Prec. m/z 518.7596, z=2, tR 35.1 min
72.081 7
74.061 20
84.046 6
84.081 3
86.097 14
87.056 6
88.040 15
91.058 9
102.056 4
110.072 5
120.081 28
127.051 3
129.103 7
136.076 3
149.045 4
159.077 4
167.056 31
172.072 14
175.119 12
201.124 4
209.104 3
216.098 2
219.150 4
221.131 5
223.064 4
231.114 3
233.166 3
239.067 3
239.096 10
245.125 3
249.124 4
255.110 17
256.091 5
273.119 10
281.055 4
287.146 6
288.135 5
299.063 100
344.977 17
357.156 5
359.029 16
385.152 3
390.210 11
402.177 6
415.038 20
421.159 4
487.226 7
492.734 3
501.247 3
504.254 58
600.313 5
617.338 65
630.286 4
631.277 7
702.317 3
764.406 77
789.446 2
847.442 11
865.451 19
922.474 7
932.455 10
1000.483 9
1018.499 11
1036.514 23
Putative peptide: NGTFINSQR [0.90]
Modified residues: none
Error: -4.9 ppm
Intensity explained: 56%
Bonds covered: 7 of 8
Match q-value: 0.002
Source protein: Sarcolemmal membrane-associated protein (SLMAP, Q14BN4)
Location: 76-84
Stretches of unproven order: S7-Q8
Peak assignments:
- 74.061: immonium T
- 84.046: immonium Q-NH3
- 86.097: immonium L/I
- 87.056: a1+
- 120.081: immonium F
- 159.077: int(GT)
- 172.072: b2+
- 175.119: y1+
- 216.098: int(SQ)
- 221.131: int(TF-CO)
- 231.114: int(TF-H2O)
- 245.125: a3+
- 249.124: int(TF)
- 255.110: b3-H2O+
- 256.091: b3-NH3+
- 273.119: b3+
- 390.210: y3+
- 402.177: b4-H2O+
- 487.226: y4-NH3+
- 504.254: y4+
- 600.313: y5-NH3+
- 617.338: y5+
- 630.286: b6-NH3+
- 764.406: y6+
- 847.442: y7-H2O+
- 865.451: y7+
- 922.474: y8+
- 1036.514: p+

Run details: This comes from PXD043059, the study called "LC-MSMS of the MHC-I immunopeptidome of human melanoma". Taxon: Homo sapiens. These peptides were analyzed without prior protease digestion. Acquisition was done on orbitrap.